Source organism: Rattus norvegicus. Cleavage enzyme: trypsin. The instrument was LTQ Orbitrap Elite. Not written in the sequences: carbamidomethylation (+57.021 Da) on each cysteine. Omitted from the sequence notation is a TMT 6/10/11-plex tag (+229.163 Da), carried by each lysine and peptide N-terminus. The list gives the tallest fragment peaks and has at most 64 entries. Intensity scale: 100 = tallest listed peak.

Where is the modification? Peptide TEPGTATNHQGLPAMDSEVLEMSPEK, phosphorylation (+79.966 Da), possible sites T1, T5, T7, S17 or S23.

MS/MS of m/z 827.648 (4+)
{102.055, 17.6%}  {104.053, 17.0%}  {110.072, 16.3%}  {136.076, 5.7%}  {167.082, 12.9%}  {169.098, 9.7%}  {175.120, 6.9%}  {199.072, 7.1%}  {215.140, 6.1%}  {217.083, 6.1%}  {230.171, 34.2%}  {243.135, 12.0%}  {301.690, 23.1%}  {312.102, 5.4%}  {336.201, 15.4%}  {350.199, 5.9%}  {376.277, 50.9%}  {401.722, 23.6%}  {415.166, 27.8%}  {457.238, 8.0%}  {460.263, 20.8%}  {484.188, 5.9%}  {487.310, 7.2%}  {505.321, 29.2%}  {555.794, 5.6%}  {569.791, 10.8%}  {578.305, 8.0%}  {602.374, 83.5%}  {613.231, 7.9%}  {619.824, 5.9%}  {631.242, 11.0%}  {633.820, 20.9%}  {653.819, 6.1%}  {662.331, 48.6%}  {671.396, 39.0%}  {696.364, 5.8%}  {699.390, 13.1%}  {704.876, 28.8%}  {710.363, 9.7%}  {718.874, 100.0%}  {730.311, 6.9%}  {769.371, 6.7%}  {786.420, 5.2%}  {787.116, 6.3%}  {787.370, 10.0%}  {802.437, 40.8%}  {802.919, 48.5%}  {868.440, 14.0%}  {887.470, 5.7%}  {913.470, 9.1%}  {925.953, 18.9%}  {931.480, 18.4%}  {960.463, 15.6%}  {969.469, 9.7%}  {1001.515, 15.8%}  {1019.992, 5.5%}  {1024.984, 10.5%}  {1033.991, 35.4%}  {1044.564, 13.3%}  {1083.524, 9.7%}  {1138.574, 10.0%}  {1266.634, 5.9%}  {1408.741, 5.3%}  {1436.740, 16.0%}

The signal assigned to b17²⁺ at 969.469, b18²⁺ at 1033.991 and b19²⁺ at 1083.524 is compatible with S23 and not with S17. It is S23, and not T7, that fits b11²⁺ at 662.331, b12²⁺ at 718.874 and b14²⁺ at 802.919. The ions b11²⁺ at 662.331, b12²⁺ at 718.874 and b14²⁺ at 802.919 fit S23 and not T5. Assigned site S23: TEPGTATNHQGLPAMDSEVLEMS[+79.9663]PEK.

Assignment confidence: confident
Labelled peaks: Imm-E (102.055), Imm-M (104.053), Imm-H (110.072), internal PA (169.098), internal SE-H2O (199.072), internal LE-CO (215.140), internal SE (217.083), intact tag (230.171), internal LE (243.135), y3²⁺ (301.690), y4-H3PO4²⁺ (336.201), y1 (376.277), y5-H3PO4²⁺ (401.722), internal PAMD (415.166), b2 (460.263), y2-H2O (487.310), y2 (505.321), b9²⁺ (569.791), y3 (602.374), internal PAMDSE (631.242), b10²⁺ (633.820), b11-NH3²⁺ (653.819), b11²⁺ (662.331), y4-H3PO4 (671.396), b12-NH3²⁺ (710.363), b12²⁺ (718.874), y4 (769.371), b6 (786.420), y5-H3PO4 (802.437), b14²⁺ (802.919), b15²⁺ (868.440), b7 (887.470), b16²⁺ (925.953), y6-H3PO4 (931.480), b17-H2O²⁺ (960.463), b17²⁺ (969.469), b8 (1001.515), b18-H2O²⁺ (1024.984), b18²⁺ (1033.991), y7-H3PO4 (1044.564), b19²⁺ (1083.524), b9 (1138.574), b10 (1266.634), a12 (1408.741), b12 (1436.740)